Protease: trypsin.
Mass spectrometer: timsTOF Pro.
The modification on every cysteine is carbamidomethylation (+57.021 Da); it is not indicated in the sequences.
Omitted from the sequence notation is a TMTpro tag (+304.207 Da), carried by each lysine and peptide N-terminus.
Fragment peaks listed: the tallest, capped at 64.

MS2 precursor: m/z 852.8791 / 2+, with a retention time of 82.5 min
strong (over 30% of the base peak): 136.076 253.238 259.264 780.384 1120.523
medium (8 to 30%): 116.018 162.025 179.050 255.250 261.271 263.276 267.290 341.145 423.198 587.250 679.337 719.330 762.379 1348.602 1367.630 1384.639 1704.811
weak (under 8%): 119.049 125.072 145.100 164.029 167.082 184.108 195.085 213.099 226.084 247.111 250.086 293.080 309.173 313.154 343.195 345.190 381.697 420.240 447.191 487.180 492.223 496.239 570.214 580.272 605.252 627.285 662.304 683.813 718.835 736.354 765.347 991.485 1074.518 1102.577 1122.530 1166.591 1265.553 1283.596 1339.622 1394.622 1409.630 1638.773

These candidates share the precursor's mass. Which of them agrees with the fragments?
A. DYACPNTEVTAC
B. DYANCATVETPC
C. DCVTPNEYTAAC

DCVTPNEYTAAC, option C. Series b and y, matched ions: 3 for A, 3 for B and 10 for C.

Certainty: secure
Fragment assignments:
  136.076 imm Y
  179.050 y(1)+
  250.086 y(2)+
  341.145 PNE internal
  420.240 b(1)+
  580.272 b(2)+
  679.337 b(3)+
  762.379 b(4)-H2O+
  780.384 b(4)+
  991.485 b(6)+
  1120.523 b(7)+
  1283.596 b(8)+
  1367.630 b(9)-NH3+
  1384.639 b(9)+